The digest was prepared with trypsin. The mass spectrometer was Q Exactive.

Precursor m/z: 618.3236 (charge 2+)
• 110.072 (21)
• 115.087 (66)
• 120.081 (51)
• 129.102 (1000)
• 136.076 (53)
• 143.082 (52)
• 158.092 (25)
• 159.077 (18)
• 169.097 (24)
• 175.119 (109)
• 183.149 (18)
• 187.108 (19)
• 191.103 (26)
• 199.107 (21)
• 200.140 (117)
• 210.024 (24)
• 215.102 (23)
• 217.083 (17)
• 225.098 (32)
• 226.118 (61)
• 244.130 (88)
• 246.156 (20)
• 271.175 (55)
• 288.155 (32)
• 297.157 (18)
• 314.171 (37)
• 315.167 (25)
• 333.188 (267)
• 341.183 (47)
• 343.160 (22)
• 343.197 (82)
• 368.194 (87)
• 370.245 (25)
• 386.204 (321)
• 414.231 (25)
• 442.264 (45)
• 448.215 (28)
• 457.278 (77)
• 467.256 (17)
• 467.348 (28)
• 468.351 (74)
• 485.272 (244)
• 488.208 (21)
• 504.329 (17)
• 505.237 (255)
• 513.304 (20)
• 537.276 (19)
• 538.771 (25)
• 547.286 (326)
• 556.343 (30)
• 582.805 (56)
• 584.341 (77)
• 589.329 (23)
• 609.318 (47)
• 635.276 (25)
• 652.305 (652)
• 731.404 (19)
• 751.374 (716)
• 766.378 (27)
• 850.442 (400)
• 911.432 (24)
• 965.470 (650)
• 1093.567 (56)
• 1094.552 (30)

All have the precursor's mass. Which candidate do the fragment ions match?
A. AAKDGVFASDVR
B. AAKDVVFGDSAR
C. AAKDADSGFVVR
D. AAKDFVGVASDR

B, that is, AAKDVVFGDSAR. Matched b and y ion counts: 9 for A, 18 for B, 9 for C and 10 for D.

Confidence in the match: 99%
Marked peaks: 115.087 (a2+), 120.081 (imm(F)), 143.082 (b2+), 158.092 (y1-NH3+), 159.077 (internal SA), 175.119 (y1+), 187.108 (internal DV-CO), 200.140 (internal AK), 215.102 (internal DV), 244.130 (internal KD), 246.156 (y2+), 271.175 (b3+), 314.171 (internal DVV), 315.167 (internal AKD), 333.188 (y3+), 343.197 (internal KDV), 368.194 (b4-H2O+), 386.204 (b4+), 442.264 (internal KDVV), 448.215 (y4+), 457.278 (a5+), 485.272 (b5+), 488.208 (y5-NH3+), 505.237 (y5+), 538.771 (y10-NH3++), 547.286 (y10++), 556.343 (a6+), 582.805 (y11++), 584.341 (b6+), 609.318 (parent-H2O++), 635.276 (y6-NH3+), 652.305 (y6+), 731.404 (b7+), 751.374 (y7+), 850.442 (y8+), 965.470 (y9+), 1093.567 (y10+)